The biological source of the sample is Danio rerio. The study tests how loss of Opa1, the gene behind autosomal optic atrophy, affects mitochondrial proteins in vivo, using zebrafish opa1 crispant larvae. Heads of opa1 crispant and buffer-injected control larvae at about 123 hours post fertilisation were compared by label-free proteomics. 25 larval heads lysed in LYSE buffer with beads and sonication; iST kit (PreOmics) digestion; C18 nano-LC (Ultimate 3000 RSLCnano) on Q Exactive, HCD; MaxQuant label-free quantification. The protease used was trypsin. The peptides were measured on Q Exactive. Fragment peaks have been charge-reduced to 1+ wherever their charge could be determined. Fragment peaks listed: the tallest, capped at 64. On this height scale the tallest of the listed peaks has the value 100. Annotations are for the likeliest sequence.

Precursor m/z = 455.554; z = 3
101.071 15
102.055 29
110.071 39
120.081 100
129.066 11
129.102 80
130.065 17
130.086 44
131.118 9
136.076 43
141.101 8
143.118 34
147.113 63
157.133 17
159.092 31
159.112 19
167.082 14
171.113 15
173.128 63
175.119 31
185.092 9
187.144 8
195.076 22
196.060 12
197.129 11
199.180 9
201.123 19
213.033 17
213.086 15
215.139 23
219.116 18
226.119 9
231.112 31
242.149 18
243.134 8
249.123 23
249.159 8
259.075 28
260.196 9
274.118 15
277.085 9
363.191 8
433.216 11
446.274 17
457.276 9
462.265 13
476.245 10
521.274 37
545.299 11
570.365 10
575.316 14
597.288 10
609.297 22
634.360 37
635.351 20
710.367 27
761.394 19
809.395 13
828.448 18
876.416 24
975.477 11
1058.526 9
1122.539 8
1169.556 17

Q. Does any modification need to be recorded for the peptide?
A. Yes. Modification list: oxidation on M3.

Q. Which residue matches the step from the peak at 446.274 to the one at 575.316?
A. A difference of 129.042 is observed; it matches glutamate (E), residue mass 129.043.

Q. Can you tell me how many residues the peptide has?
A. Its length is 11 residues.

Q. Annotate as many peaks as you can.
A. 102.055 = immonium E, 129.102 = y1-H2O+, 130.086 = y1-NH3+, 147.113 = y1+, 159.092 = immonium W, 215.139 = a2+, 243.134 = b2+, 446.274 = y4+, 575.316 = y5+, 761.394 = y6+, 876.416 = y7+, 975.477 = y8+, 1058.526 = y9-CH4SO+, 1122.539 = y9+

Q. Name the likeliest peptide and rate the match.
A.
1) IEM(+15.99)VDWEGNKK (confident, 99%)